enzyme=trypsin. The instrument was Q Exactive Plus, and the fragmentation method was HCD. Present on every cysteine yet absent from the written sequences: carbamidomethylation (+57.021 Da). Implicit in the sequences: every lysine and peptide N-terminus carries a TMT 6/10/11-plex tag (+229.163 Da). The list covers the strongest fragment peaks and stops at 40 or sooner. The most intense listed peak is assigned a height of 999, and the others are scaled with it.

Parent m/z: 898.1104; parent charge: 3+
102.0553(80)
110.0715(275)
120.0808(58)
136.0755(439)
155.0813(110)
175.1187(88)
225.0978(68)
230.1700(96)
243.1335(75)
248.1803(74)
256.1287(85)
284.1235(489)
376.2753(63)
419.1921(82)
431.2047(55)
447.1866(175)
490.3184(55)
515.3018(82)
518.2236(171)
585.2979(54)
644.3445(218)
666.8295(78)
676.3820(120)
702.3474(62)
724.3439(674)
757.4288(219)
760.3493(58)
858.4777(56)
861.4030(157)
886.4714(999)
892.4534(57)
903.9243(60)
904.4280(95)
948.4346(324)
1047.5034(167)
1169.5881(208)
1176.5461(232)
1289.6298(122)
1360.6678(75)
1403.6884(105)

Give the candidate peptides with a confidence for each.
{"DGIELEPGEYAIEVSHPGYMTR": "99%"}

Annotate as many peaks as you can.
102.0553: imm(E), 110.0715: imm(H), 136.0755: imm(Y), 155.0813: internal PG, 175.1187: y1, 225.0978: internal SH, 230.1700: whole tag, 243.1335: internal IE, 284.1235: internal EPG, 431.2047: y7^2, 447.1866: internal PGEY, 515.3018: b3, 518.2236: internal PGEYA, 644.3445: b4, 724.3439: y6, 757.4288: b5, 858.4777: a6, 861.4030: y7, 886.4714: b6, 903.9243: y16^2, 904.4280: y16^2+i, 948.4346: y8, 1047.5034: y9, 1169.5881: b9, 1176.5461: y10, 1289.6298: y11, 1360.6678: y12, 1403.6884: b11

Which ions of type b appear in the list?
b3, b4, b5, b6, b9 and b11.

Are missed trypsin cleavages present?
No missed sites.

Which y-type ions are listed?
y1, y6, y7, y8, y9, y10, y11, y12 and y16.